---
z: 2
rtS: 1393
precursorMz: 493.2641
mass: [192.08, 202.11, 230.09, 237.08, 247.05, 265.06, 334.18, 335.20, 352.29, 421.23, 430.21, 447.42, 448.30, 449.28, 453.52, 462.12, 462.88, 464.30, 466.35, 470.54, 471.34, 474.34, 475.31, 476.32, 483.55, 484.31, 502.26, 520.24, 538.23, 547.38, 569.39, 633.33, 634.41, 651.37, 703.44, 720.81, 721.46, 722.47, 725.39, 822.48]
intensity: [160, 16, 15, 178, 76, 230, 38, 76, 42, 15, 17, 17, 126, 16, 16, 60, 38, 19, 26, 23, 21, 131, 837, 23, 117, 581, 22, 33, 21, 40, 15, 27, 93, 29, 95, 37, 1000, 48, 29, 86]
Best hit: YTSSVISTK (very strong, 99%)
Chemical formula: C43H72N10O16
Monoisotopic mass: 984.5128 Da
Mass error: +0.9 ppm
Backbone bonds with an ion: 6 of 8
Source protein: Fe-S cluster assembly protein SufB (SAMN02745229_02505, A0A1M5ZP73)
Residues: 344-352
Protein's organism: Butyrivibrio fibrisolvens
Neutral mass: 984.514 Da
Ions assigned:
y3: 335.20
y4: 448.30
y5: 547.38
y6: 634.41
y7: 721.46
y8: 822.48
b2: 265.06
b5: 538.23
b6: 651.37
y7-H2O: 703.44
b2-H2O: 247.05
b3-H2O: 334.18
b4-H2O: 421.23
b5-H2O: 520.24
b6-H2O: 633.33
a2: 237.08
parent-H2O++: 484.31
y4 M+1: 449.28
y7 M+1: 722.47

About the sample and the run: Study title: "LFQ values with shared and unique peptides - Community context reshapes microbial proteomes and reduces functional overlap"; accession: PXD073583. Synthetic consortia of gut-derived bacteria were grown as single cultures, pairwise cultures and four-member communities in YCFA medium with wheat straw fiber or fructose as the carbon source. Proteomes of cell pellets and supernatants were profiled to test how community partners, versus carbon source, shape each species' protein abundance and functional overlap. Recorded for this sample: medium: YCFA medium. Protein cleavage by trypsin. Fragmentation type: CID. Expect fragment mass errors of up to 0.5 m/z.